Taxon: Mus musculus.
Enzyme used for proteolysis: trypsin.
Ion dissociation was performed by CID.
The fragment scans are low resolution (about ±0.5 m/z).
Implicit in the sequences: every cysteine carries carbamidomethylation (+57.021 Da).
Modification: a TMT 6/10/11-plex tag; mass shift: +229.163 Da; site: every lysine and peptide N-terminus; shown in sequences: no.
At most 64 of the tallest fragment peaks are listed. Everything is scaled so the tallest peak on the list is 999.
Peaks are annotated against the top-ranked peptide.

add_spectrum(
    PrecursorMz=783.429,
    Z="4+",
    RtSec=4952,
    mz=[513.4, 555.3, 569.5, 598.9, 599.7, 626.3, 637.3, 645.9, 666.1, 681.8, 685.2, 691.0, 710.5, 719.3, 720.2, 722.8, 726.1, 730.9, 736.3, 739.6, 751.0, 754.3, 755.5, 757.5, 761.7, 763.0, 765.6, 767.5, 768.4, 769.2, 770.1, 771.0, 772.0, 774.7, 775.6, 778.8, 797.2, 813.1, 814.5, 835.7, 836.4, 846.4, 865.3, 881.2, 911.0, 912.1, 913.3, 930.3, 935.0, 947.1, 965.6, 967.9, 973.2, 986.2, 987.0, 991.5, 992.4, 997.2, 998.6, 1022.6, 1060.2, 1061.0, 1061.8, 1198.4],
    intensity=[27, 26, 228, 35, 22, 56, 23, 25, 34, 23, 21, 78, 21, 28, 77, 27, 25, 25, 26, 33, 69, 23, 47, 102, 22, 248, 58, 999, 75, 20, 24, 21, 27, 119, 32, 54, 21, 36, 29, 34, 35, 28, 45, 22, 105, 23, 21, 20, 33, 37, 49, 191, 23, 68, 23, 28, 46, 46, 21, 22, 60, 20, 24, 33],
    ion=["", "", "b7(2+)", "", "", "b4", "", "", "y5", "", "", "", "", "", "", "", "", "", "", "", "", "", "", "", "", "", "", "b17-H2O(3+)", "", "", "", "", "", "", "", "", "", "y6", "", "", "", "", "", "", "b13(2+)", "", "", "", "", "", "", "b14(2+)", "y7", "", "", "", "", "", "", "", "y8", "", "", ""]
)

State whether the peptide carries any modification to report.
Yes; oxidation on M21.

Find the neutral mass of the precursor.
Evaluating 4 × (m/z − 1.00728) gives 3129.687 Da.

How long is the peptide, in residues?
It contains 23 residues.

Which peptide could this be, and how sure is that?
VLALPGKPPFLTQLHSCFQTM(+15.99)DR
Certainty: secure, 99%

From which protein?
Protein kinase C beta type (Prkcb, P68404), residues 393 to 415.

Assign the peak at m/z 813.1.
The ion observed at m/z 813.1 is y6. It represents the last 6 residues (FQTMDR), charge 1+.

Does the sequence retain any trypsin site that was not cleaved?
No missed cleavages.